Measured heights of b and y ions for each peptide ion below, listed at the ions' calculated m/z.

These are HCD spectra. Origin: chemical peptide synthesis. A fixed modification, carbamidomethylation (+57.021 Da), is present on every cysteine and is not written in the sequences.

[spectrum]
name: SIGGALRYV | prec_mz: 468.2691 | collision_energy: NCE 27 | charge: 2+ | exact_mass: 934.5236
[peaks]
118.086 -> 1 "y1"
201.123 -> 17 "b2"
258.145 -> 2 "b3"
281.150 -> 1 "y2"
311.190 -> 1 "y5^2+"
315.166 -> 1 "b4"
328.198 -> 1 "b7^2+"
339.700 -> 1 "y6^2+"
386.203 -> 1 "b5"
409.730 -> 1 "b8^2+"
424.753 -> 1 "y8^2+"
437.251 -> 2 "y3"
550.335 -> 5 "y4"
621.372 -> 3 "y5"
655.389 -> 1 "b7"
678.393 -> 7 "y6"
735.415 -> 100 "y7"
818.452 -> 1 "b8"
848.499 -> 1 "y8"

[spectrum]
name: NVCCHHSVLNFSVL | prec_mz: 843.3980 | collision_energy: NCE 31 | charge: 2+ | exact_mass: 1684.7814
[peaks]
132.102 -> 1 "y1"
214.119 -> 10 "b2"
231.170 -> 12 "y2"
318.202 -> 2 "y3"
374.149 -> 5 "b3"
448.169 -> 13 "b7^2+"
465.271 -> 3 "y4"
497.703 -> 21 "b8^2+"
554.245 -> 33 "b9^2+"
611.266 -> 100 "b10^2+"
684.800 -> 64 "b11^2+"
728.316 -> 46 "b12^2+"
736.842 -> 1 "y12^2+"
777.851 -> 8 "b13^2+"
808.298 -> 9 "b6"
895.330 -> 11 "b7"
994.398 -> 18 "b8"
1107.482 -> 22 "b9"
1221.525 -> 13 "b10"
1368.594 -> 5 "b11"
1455.626 -> 3 "b12"
1472.677 -> 3 "y12"

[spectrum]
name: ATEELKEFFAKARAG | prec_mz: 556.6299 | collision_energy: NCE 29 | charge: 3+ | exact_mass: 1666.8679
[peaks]
147.076 -> 1 "y2"
173.092 -> 36 "b2"
251.658 -> 7 "y5^2+"
287.177 -> 11 "y6^2+"
302.135 -> 4 "b3"
303.178 -> 3 "y3"
360.711 -> 11 "y7^2+"
374.215 -> 27 "y4"
401.203 -> 1 "b7^2+"
431.177 -> 8 "b4"
434.245 -> 22 "y8^2+"
498.767 -> 13 "y9^2+"
502.310 -> 26 "y5"
544.261 -> 4 "b5"
562.814 -> 44 "y10^2+"
573.347 -> 34 "y6"
619.356 -> 47 "y11^2+"
672.356 -> 1 "b6"
683.878 -> 50 "y12^2+"
720.415 -> 13 "y7"
748.399 -> 100 "y13^2+"
798.923 -> 16 "y14^2+"
801.399 -> 8 "b7"
867.484 -> 9 "y8"
948.467 -> 8 "b8"
996.526 -> 9 "y9"
1095.536 -> 2 "b9"
1124.621 -> 2 "y10"
1166.573 -> 2 "b10"